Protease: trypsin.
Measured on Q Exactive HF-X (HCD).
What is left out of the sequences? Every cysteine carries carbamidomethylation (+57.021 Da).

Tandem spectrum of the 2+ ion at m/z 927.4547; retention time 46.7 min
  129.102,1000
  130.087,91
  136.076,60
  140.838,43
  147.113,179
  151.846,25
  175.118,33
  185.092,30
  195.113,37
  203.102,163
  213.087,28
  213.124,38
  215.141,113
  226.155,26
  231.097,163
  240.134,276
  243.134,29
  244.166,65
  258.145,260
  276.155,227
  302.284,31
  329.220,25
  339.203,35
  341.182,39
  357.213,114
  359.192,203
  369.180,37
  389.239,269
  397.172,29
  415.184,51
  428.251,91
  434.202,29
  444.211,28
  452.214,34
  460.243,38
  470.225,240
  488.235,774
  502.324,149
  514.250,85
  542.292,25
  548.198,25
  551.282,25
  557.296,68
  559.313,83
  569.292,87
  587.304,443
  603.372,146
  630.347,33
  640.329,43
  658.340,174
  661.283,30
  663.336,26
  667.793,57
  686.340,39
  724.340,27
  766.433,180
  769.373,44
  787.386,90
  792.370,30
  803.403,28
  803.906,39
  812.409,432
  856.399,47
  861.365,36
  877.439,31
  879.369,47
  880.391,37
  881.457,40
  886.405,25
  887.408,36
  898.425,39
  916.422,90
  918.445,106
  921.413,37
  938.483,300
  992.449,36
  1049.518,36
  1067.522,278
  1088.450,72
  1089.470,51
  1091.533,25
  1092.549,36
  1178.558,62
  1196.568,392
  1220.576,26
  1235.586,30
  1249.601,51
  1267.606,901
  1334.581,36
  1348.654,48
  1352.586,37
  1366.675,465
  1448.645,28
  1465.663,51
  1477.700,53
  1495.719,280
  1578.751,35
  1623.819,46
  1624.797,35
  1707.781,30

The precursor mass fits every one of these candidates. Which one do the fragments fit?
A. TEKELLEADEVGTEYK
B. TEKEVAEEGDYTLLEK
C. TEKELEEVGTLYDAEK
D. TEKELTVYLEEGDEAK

Choose B, TEKEVAEEGDYTLLEK. Count the b and y ions that match: 9 for A, 26 for B, 11 for C and 9 for D.

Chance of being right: 99%
Fragment assignments: 129.102 y1-18, 130.087 y1-17, 136.076 immonium Y, 147.113 y1, 203.102 a2, 213.087 b2-18, 215.141 internal TL, 231.097 b2, 243.134 internal LE, 258.145 y2-18, 276.155 y2, 339.203 internal KEV-18, 341.182 b3-18, 357.213 internal KEV, 359.192 b3, 389.239 y3, 428.251 internal KEVA, 460.243 a4, 470.225 b4-18, 488.235 b4, 502.324 y4, 559.313 a5, 569.292 b5-18, 587.304 b5, 603.372 y5, 630.347 a6, 640.329 b6-18, 658.340 b6, 667.793 b12-18^2, 724.340 b13-18^2, 766.433 y6, 769.373 b7-18, 787.386 b7, 803.403 y14-18^2, 803.906 y14-18^2 isotope, 812.409 y14^2, 881.457 y7, 916.422 b8, 918.445 prec-18^2, 938.483 y8, 1049.518 y9-18, 1067.522 y9, 1178.558 y10-18, 1196.568 y10, 1249.601 y11-18, 1267.606 y11, 1334.581 b12-18, 1348.654 y12-18, 1352.586 b12, 1366.675 y12, 1448.645 b13-17, 1465.663 b13, 1477.700 y13-18, 1495.719 y13, 1578.751 b14, 1623.819 y14, 1707.781 b15